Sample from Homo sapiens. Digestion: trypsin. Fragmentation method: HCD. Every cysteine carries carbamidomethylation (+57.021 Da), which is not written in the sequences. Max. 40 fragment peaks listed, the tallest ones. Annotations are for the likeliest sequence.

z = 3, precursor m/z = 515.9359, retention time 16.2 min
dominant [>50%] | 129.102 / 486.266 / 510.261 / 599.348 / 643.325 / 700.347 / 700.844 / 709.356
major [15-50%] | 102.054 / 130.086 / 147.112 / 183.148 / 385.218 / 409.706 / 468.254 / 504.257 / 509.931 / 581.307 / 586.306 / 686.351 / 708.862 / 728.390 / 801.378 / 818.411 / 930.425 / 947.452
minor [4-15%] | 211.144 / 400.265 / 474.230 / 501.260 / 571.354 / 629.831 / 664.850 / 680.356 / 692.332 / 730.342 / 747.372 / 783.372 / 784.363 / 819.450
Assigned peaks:
147.112,y1 +K
747.372,y6
818.411,y7 +A
409.706,y7^2+
947.452,y8 +E
474.230,y8^2+
385.218,b3 +RDI
486.266,b4 +T
599.348,b5 +L
728.390,b6 +E
586.306,b10^2+
643.325,b11^2+ +N
700.347,b12^2+ +N
129.102,y1-H2O
130.086,y1-NH3
730.342,y6-NH3
801.378,y7-NH3
930.425,y8-NH3
686.351,y12-H2O^2+
468.254,b4-H2O
571.354,a5
509.931,prec-H2O^3+
510.261,prec-NH3^3+
102.054,imm(E)
700.844,b12^2+ isotope
Interpretation: RDITLEASRENNK
Certainty: firm, 99%
Alternatives: none
Source protein: Serine/threonine-protein phosphatase 2A 55 kDa regulatory subunit B alpha isoform (PPP2R2A, P63151)
Residues: 375-387
Organism: Homo sapiens
Observed mass: 1544.786 Da
Stretches of unproven order: R1-I3, S8-E10